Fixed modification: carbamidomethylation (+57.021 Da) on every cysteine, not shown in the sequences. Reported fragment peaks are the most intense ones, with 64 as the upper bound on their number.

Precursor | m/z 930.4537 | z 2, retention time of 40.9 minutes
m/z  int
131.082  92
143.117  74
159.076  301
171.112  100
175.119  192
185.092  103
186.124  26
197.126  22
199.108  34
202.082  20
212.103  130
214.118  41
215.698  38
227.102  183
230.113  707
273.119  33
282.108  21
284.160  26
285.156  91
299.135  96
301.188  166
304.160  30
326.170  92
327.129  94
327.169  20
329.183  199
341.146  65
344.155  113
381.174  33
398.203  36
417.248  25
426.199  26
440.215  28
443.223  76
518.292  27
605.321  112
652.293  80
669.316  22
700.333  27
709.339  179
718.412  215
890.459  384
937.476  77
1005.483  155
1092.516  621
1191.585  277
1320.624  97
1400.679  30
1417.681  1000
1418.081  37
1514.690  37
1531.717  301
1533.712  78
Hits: {"SAAVNPEVSDGDLSTIER": "99%"}
PTMs: none; From protein: Dihydroxy-acid dehydratase (ilvD, Q0RAS3); Position in protein: 157-174; Taxon: Frankia alni; Peptide ends: one end was not made by the enzyme
Assignments:
* 131.082 = a2
* 143.117 = internal AV-28
* 159.076 = b2
* 171.112 = internal AV
* 175.119 = y1
* 186.124 = internal VN-28
* 199.108 = internal PE-28
* 212.103 = b3-18
* 214.118 = internal VN
* 227.102 = internal PE
* 230.113 = b3
* 285.156 = internal AVN
* 301.188 = a4
* 304.160 = y2
* 326.170 = internal PEV
* 329.183 = b4
* 341.146 = internal NPE
* 417.248 = y3
* 426.199 = b5-17
* 440.215 = internal VNPE
* 443.223 = b5
* 518.292 = y4
* 605.321 = y5
* 652.293 = b7-17
* 669.316 = b7
* 700.333 = y13-18(2+)
* 709.339 = y13(2+)
* 718.412 = y6
* 890.459 = y8
* 1005.483 = y9
* 1092.516 = y10
* 1191.585 = y11
* 1320.624 = y12
* 1417.681 = y13
* 1514.690 = y14-17
* 1531.717 = y14

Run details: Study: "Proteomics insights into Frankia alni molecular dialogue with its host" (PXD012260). Source organism: Frankia alni ACN14a. Recorded for this sample: strain: ACN14a. The proteins were cleaved with trypsin. Measurements were performed with Q Exactive as the instrument.